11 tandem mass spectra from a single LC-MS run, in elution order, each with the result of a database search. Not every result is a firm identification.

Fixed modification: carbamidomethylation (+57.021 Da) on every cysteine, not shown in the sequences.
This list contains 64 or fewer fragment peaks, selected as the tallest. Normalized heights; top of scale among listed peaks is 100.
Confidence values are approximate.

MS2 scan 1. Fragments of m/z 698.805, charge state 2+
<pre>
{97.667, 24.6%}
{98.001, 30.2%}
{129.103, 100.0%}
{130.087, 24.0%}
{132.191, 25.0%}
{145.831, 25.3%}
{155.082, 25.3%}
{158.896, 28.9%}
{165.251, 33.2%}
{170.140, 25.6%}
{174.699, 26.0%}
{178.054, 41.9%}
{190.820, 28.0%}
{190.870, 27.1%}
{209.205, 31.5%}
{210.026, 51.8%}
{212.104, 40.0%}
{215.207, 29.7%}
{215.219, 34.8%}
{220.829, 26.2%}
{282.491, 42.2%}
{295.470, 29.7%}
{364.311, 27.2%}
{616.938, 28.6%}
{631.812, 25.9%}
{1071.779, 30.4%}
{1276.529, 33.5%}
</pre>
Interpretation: KSVGGDSDTEDMR (about even, 60%); or something else (about even, 40%)
Measured neutral mass: 1395.595 Da
Fragment ions: none made

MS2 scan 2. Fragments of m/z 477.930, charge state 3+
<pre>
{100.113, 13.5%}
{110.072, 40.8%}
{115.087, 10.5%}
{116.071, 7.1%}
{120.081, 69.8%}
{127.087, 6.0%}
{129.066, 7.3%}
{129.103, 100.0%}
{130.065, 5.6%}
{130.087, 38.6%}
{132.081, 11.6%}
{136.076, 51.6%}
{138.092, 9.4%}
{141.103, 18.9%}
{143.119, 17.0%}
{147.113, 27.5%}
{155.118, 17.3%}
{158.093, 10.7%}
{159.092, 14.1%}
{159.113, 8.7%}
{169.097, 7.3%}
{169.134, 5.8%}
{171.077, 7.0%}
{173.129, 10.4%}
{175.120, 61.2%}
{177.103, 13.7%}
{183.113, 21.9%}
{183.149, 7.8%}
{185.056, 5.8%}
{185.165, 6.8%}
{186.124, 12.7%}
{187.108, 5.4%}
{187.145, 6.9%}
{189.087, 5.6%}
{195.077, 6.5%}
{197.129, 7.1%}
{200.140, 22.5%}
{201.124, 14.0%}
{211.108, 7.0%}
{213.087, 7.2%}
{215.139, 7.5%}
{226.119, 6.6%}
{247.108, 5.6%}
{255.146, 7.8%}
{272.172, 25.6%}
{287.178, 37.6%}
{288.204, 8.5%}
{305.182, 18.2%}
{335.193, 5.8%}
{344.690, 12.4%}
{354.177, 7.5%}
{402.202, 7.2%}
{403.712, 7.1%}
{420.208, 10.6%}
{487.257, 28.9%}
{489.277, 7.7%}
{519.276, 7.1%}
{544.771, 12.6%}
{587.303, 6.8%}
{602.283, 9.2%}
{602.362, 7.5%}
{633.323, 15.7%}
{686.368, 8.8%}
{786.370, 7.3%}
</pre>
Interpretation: TDKIEVINVDGTK (almost certain, 99%)
PTMs: none; Measured neutral mass: 1430.768 Da
Fragment ions: y1 (147.11) | y3 (305.18) | y4 (420.21) | y5 (519.28) | y6 (633.32) | b5 (587.30) | b6 (686.37) | y1-H2O (129.10) | y1-NH3 (130.09) | y2-NH3^2 (116.07) | y4-H2O (402.20) | a2 (189.09)

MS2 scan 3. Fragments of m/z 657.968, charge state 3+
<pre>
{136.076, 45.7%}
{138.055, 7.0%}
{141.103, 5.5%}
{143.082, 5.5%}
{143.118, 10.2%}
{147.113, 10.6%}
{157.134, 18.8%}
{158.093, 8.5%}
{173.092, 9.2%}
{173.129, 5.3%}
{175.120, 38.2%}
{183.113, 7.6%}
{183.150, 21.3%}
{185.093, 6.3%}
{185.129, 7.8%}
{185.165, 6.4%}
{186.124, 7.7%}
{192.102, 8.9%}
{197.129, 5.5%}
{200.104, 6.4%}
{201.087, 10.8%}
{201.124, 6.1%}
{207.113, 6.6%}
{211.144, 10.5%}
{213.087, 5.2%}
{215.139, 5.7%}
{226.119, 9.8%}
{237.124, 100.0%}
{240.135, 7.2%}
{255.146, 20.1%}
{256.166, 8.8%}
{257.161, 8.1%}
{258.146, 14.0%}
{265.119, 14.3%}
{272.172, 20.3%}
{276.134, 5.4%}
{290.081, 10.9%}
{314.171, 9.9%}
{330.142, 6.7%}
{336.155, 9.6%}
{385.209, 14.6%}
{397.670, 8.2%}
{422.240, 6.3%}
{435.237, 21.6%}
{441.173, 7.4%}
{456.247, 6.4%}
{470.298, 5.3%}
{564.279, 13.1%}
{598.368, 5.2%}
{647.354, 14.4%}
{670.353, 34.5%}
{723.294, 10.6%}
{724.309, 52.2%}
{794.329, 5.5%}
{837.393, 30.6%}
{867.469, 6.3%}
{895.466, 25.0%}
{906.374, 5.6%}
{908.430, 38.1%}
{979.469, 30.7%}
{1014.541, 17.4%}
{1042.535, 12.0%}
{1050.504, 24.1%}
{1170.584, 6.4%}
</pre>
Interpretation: TYAESGNAQAAAICEYPR (almost certain, 99%)
PTMs: only the fixed ones; Measured neutral mass: 1970.882 Da
Fragment ions: y1 (175.12) | y2 (272.17) | y3 (435.24) | y4 (564.28) | y5 (724.31) | y6 (837.39) | y7 (908.43) | y8 (979.47) | y9 (1050.50) | b2 (265.12) | b3 (336.16) | b7 (723.29) | b8 (794.33) | y1-NH3 (158.09) | y2-NH3 (255.15) | a2 (237.12) | int AA (143.08) | int AI-CO (157.13) | int AE-CO (173.09) | int AI (185.13) | int AQ (200.10) | int AE (201.09) | int AAI (256.17) | int CE (290.08) | int SGNA (330.14) | imm Y (136.08)

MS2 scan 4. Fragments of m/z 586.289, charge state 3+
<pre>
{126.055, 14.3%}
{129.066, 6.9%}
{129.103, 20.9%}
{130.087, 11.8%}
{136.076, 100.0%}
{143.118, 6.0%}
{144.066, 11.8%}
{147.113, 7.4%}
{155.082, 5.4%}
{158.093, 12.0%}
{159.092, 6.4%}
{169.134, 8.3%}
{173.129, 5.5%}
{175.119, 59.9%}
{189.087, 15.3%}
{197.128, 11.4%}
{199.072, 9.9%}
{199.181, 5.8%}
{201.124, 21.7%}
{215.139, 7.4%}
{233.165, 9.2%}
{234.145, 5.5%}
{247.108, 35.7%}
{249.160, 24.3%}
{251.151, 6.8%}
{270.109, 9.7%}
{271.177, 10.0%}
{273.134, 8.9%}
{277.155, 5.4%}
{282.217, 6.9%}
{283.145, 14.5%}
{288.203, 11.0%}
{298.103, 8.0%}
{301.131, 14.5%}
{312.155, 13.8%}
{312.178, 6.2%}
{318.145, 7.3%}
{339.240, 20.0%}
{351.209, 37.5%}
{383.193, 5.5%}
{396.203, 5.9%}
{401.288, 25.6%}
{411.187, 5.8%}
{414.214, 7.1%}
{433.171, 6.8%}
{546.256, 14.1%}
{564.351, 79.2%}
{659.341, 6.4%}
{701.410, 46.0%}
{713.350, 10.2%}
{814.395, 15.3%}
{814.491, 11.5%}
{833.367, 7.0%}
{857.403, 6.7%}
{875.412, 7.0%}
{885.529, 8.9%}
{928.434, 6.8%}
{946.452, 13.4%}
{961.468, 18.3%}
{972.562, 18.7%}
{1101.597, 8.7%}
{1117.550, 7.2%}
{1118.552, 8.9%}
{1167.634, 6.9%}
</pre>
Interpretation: DTLFYGVFTSQWHR (highly likely, 90%)
PTMs: none; Measured neutral mass: 1755.845 Da
Fragment ions: y1 (175.12) | y2 (312.18) | y5 (713.35) | y6 (814.40) | y7 (961.47) | y9 (1117.55) | y1-NH3 (158.09) | b2-H2O (199.07) | b3-H2O (312.16) | a2 (189.09) | imm Y (136.08) | imm W (159.09) | y9 isotope (1118.55)

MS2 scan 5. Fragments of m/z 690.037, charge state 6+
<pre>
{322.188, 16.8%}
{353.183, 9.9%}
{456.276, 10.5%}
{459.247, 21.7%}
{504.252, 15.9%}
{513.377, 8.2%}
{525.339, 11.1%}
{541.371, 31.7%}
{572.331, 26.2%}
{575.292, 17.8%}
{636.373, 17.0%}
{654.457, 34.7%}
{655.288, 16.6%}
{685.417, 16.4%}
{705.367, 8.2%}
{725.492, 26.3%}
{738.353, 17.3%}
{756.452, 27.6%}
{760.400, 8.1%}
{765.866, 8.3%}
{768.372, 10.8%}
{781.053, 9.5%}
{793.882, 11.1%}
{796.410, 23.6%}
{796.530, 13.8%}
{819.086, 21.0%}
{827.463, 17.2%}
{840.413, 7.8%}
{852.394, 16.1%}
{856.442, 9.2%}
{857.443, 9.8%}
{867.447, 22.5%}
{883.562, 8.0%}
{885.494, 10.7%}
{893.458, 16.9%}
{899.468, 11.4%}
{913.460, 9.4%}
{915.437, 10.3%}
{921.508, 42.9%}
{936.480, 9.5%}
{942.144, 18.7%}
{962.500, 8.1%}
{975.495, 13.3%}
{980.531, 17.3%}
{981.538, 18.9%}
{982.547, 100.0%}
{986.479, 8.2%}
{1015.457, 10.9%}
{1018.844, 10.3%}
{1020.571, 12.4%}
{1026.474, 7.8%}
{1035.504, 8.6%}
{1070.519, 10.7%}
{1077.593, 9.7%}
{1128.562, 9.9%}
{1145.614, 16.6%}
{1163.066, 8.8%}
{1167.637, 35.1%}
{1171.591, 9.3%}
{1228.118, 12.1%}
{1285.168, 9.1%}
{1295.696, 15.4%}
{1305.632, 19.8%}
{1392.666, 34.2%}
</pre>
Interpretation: KIVSLLAASEAEVEQLLSERAPLTGHSCYPEALLHFR (almost certain, 99%)
PTMs: only the fixed ones; Measured neutral mass: 4134.178 Da
Fragment ions: y2 (322.19) | y3 (459.25) | y4 (572.33) | y5 (685.42) | y6 (756.45) | y7 (885.49) | y8 (982.55) | y9 (1145.61) | y10 (1305.63) | y11 (1392.67) | y13^2 (793.88) | y20^3 (781.05) | y22^3 (856.44) | y24^3 (942.14) | b5 (541.37) | b6 (654.46) | b7 (725.49) | b8 (796.53) | b9 (883.56) | a5 (513.38)
Probable co-eluting peptide: RWLPAGDALLQMITIHLPSPVTAQK (4+, m/z 689.89): b7 (796.41) | y8 (827.46) | b8 (867.45) | b9 (980.53)

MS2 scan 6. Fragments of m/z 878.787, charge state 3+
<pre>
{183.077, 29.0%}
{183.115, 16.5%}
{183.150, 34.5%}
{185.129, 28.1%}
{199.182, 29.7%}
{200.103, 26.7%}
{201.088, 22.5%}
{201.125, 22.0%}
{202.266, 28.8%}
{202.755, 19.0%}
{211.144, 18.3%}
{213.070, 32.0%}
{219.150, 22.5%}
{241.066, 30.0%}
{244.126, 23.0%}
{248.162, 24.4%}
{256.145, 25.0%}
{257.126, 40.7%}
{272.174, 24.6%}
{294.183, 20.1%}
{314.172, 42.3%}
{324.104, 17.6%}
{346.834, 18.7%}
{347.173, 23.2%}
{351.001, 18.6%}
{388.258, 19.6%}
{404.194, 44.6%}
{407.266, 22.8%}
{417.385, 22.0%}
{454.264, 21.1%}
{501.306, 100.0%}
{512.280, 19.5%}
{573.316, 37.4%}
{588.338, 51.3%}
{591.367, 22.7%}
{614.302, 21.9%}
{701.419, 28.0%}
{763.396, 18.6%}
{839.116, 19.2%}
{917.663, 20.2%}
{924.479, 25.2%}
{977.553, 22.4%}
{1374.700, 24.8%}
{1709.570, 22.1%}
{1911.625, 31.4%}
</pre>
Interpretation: LAEVWMDEFKNFFYIISPGVTK (highly likely, 90%)
PTMs: none; Measured neutral mass: 2633.339 Da
Fragment ions: y2 (248.16) | y5 (501.31) | y6 (588.34) | y7 (701.42) | b2 (185.13) | b3 (314.17)

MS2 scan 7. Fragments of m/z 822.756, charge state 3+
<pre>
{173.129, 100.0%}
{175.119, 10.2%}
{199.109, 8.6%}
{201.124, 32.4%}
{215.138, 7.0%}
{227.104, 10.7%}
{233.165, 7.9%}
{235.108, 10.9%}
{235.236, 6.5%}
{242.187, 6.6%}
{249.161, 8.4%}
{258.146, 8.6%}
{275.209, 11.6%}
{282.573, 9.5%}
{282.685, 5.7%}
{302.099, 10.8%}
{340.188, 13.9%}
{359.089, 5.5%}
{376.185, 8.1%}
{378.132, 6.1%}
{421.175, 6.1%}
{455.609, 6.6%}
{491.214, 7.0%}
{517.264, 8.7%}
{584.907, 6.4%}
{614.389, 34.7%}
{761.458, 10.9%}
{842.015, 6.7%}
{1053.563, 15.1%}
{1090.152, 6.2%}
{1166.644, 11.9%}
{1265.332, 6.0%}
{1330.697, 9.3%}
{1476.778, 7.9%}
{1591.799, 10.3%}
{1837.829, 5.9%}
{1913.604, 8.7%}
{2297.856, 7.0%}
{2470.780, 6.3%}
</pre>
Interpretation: SILADDFLDFYLEYFPELKK (highly likely, 90%)
PTMs: none; Measured neutral mass: 2465.246 Da
Fragment ions: y2 (275.21) | y5 (614.39) | y6 (761.46) | y8 (1053.56) | y9 (1166.64) | y11 (1476.78) | y12 (1591.80) | b2 (201.12) | a2 (173.13) | int PE-CO (199.11) | int PE (227.10) | int LK (242.19) | int ADD (302.10) | int PEL (340.19) | int DFL (376.19) | int DDF (378.13) | int DDFL (491.21)

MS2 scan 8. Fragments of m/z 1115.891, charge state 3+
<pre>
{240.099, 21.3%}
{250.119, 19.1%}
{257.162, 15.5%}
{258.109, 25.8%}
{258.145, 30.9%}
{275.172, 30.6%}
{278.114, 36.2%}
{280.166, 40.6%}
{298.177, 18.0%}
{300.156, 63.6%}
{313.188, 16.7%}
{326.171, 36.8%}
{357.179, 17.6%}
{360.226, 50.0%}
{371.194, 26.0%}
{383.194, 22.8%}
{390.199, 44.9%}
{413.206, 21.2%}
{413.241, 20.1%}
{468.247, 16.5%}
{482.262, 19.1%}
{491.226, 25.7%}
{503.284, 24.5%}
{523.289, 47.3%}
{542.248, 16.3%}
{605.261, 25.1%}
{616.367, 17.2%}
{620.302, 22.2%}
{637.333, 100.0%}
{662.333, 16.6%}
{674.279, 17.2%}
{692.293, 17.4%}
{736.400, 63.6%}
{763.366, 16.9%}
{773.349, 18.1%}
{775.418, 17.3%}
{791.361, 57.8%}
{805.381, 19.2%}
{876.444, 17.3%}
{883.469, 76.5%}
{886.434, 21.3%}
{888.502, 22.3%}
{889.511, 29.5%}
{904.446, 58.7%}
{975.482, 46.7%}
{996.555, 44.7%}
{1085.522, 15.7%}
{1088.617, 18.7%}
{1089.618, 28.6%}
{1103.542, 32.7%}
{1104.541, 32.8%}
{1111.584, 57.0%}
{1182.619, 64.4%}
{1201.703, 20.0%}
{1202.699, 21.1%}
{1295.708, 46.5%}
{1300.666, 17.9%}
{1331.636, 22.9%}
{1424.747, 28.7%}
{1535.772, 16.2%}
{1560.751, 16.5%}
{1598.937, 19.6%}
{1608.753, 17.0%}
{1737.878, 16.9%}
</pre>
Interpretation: KSEMESVLAQLDNYGQQELADLFVNYNVK (almost certain, 99%)
PTMs: none; Measured neutral mass: 3344.651 Da
Fragment ions: y3 (360.23) | y4 (523.29) | y5 (637.33) | y6 (736.40) | y7 (883.47) | y8 (996.56) | y9 (1111.58) | y10 (1182.62) | y11 (1295.71) | y12 (1424.75) | y15 (1737.88) | b5 (605.26) | b6 (692.29) | b7 (791.36) | b8 (904.45) | b9 (975.48) | b10 (1103.54) | b14 (1608.75) | y5-NH3 (620.30) | y13-NH3 (1535.77) | b6-H2O (674.28) | b7-H2O (773.35) | b8-H2O (886.43) | b10-H2O (1085.52) | a7 (763.37) | int QE-H2O (240.10) | int NY-CO (250.12) | int QE (258.11) | int NY (278.11) | int LAD (300.16) | int LAQ (313.19) | int QEL (371.19) | int LADL (413.24) | int VNYN (491.23) | b10 isotope (1104.54)
Probable co-eluting peptide: TASPDPGEVVSSACAADEPVTVLTVILDADLTK (3+, m/z 1114.57): b4 (357.18) | y6 (662.33) | y7 (775.42) | y8 (888.50) | y10 (1088.62) | y11 (1201.70)

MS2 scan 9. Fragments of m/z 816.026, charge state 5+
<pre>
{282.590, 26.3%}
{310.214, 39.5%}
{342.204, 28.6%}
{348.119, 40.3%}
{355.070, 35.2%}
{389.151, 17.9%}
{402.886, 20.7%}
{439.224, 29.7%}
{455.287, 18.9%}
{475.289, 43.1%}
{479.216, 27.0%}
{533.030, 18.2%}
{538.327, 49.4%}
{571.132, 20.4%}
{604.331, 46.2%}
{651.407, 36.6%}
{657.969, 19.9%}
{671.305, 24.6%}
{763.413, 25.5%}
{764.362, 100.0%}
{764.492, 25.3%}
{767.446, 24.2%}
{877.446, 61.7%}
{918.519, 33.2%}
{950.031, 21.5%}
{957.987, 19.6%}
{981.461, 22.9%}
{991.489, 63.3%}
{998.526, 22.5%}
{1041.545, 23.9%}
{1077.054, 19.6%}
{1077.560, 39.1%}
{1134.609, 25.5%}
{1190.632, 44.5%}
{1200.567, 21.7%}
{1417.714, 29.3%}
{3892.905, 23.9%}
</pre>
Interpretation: EIVDSYLPVILDIIKGEMSRPGEVCSALNLCESLQK (about even, 60%); or something else (about even, 40%)
Measured neutral mass: 4075.094 Da
Fragment ions: y4 (475.29) | y5 (604.33) | y6 (764.36) | y7 (877.45) | y7^2 (439.22) | y8 (991.49) | b3 (342.20) | b9-H2O (998.53) | int LPV (310.21) | int EVC (389.15) | int ILDI (455.29) | int DSYL (479.22) | int PVILD (538.33) | int PVILDI (651.41)

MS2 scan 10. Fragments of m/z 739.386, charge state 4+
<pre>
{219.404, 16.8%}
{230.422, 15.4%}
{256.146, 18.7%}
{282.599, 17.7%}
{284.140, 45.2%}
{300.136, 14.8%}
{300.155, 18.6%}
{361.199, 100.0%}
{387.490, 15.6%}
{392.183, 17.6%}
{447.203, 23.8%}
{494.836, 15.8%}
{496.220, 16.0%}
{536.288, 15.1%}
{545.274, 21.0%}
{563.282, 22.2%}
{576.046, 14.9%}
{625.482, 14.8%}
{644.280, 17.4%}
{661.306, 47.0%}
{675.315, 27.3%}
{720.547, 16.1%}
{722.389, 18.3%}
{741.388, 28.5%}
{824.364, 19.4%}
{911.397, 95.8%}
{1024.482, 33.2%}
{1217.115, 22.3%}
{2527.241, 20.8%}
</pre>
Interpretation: VTASGFPVILSAPWYLDLISYGQDWR (about even, 60%); or something else (about even, 40%)
Measured neutral mass: 2953.515 Da
Fragment ions: y2 (361.20) | y5 (661.31) | y6 (824.36) | y7 (911.40) | y8 (1024.48) | b6 (563.28) | y5-NH3 (644.28) | y7-H2O^2 (447.20) | b6-H2O (545.27) | b8-H2O (741.39) | int PW-CO (256.15) | int PW (284.14) | int YLD (392.18) | int PWYLD (675.32)

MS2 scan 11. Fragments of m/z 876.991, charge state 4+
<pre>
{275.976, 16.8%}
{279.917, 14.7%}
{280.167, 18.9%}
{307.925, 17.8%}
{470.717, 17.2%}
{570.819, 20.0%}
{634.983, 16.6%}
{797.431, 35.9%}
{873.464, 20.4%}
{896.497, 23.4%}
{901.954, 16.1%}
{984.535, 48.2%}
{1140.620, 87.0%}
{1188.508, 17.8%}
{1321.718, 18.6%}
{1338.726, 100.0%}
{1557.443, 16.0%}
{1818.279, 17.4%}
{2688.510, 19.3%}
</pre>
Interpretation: SLKGIGDEALPTVLVGVFIEQPTPFVSLFFQR (about even, 60%); or something else (about even, 40%)
Measured neutral mass: 3503.935 Da
Fragment ions: y6 (797.43) | y7 (896.50) | y9 (1140.62) | y9^2 (570.82) | y11 (1338.73) | b10 (984.54)

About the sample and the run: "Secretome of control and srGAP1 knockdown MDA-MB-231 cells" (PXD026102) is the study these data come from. The sample analysed here came from Homo sapiens. Conditioned medium collected after 48 h, concentrated and buffer-exchanged, then TCA/acetone precipitated, reduced, alkylated and trypsin digested, with C18 desalting; nanoLC C18 120-min gradient, Q Exactive HF, data-dependent top-20 HCD. Recorded for this sample: strain: MDA-MB-231; material: conditioned medium (secretome); health: breast cancer; time: 48 h conditioning. The proteins underwent trypsin digestion. Mass spectrometer: Q Exactive HF.